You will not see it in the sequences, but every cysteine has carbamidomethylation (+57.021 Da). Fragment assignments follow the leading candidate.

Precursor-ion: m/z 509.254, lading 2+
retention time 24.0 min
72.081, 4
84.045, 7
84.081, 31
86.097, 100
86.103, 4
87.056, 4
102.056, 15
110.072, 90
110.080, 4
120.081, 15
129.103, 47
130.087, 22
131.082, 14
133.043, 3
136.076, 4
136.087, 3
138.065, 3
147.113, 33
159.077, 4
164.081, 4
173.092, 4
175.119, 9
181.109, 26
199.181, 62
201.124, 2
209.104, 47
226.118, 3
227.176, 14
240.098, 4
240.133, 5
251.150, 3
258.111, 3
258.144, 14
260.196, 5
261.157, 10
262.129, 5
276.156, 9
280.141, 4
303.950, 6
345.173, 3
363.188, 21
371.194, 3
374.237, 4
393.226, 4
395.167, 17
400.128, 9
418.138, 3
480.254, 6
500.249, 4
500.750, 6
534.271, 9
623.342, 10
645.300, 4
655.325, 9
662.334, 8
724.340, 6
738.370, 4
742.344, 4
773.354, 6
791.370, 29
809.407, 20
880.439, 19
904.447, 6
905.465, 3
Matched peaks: y_1+ = 147.113, y_2+ = 276.156, y_3+ = 363.188, y_5+ = 623.342, y_6+ = 738.370, y_7+ = 809.407, y_8+ = 880.439, b_2+ = 209.104, b_3+ = 280.141, b_4+ = 395.167, b_6+ = 655.325, y_1-H2O+ = 129.103, y_1-NH3+ = 130.087, y_2-H2O+ = 258.144, b_3-H2O+ = 262.129, b_7-H2O+ = 724.340, a_2+ = 181.109, prec-H2O++ = 500.249, int. AAD = 258.111, int. AADI = 371.194, immonium E-H2O = 84.045, immonium K-NH3 = 84.081, immonium L/I = 86.097, immonium E = 102.056, immonium H = 110.072, immonium F = 120.081
First choice: HAADIFSEK - high, 99%
PTMs: none | Formula: C45H68N12O15 | Monoisotopic mass: 1016.4927 Da | Backbone bonds with an ion: 7 of 8 | Source protein: Nebulin (Neb, A0A571BF58) | Residues: 4861-4869 | Residues whose order the peaks leave open: I5-F6

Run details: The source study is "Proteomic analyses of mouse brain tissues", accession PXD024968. The sample was obtained from Mus musculus. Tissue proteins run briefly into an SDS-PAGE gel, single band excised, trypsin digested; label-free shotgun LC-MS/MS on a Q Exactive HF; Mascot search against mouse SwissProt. Digest: trypsin. Peptides were fragmented with HCD and the spectra were recorded on Q Exactive HF.